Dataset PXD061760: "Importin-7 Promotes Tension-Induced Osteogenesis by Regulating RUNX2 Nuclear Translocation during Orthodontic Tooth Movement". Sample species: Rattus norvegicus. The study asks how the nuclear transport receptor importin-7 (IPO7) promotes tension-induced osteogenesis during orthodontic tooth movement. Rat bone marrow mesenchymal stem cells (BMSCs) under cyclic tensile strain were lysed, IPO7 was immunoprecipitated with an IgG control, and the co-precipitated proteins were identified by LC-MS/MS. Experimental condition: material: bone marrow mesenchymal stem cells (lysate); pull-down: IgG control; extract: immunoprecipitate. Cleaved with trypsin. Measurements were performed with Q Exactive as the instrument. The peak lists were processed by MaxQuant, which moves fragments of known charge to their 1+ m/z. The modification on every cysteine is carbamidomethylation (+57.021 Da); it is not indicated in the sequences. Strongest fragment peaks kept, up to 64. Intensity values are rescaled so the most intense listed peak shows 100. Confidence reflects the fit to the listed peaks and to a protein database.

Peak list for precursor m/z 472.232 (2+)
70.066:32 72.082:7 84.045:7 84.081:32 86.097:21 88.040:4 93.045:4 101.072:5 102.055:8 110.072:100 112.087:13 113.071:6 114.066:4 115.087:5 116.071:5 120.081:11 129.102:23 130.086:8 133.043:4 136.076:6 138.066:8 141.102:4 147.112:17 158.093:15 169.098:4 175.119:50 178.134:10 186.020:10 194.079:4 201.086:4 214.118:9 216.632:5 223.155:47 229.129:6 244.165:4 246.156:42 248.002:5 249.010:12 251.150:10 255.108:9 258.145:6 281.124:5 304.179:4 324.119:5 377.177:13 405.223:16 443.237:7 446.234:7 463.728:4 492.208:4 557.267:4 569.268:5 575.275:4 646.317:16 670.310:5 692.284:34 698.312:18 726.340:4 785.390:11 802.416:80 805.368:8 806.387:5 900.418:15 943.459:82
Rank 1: (+26)-DRAEAEAR - leaning
Fragment matches:
175.119 y1
246.156 y2
446.234 y4
575.275 y5
646.317 y6
802.416 y7
569.268 b5
698.312 b6
158.093 y1-NH3
229.129 y2-NH3
557.267 y5-H2O
785.390 y7-NH3
281.124 b2-NH3
943.459 precursor
84.045 E-H2O immonium
88.040 D immonium
102.055 E immonium
112.087 R-NH3 immonium